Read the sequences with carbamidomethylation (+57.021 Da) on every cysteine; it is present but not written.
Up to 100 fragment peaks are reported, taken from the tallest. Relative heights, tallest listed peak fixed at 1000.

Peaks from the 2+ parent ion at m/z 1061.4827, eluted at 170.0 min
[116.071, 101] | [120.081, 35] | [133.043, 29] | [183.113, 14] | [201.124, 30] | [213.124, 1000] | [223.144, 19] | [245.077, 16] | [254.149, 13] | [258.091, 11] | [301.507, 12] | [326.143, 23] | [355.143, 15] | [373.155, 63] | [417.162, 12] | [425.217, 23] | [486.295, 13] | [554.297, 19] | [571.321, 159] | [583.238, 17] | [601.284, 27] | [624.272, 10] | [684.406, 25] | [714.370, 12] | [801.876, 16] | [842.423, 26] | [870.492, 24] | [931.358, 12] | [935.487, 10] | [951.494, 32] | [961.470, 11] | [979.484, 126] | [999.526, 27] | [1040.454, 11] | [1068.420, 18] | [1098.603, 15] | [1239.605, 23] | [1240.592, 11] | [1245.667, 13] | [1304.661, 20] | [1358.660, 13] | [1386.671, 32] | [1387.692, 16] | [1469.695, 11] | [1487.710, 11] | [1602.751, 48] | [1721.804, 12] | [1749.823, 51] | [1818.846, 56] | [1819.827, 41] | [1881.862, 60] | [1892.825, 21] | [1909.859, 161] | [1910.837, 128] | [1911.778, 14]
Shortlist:
1) ISAEEALQHPYFTDFCPP [confident, 99%]
Mods: only the fixed ones
Formula: C97H136N22O30S
Theoretical neutral mass: 2120.9513 Da
Precursor error: -0.2 ppm
Matched intensity: 72%
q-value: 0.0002
Protein: Cell division protein kinase 5 (Cdk5, B6E1W1)
Protein positions: 275-292
Protein's organism: Gallus gallus
Neutral mass: 2120.951 Da
Peak assignments: y1 (116.071), immonium F (120.081), immonium C(cam) (133.043), b2-H2O (183.113), b2 (201.124), y2 (213.124), b3-H2O (254.149), int. CP (258.091), y3-H2O (355.143), y3 (373.155), int. SAEE (417.162), b6 (601.284), int. PYFTD (624.272), b7 (714.370), b14++ (801.876), b8 (842.423), a9 (951.494), b9-H2O (961.470), b9 (979.484), b11 (1239.605), b12 (1386.671), b13-H2O (1469.695), b13 (1487.710), b14 (1602.751), b15 (1749.823), a16 (1881.862), b16-NH3 (1892.825), b16 (1909.859)

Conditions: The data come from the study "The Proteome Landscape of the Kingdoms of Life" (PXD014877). Protein digestion was performed with trypsin. The instrument was Q Exactive, and the fragmentation method was HCD.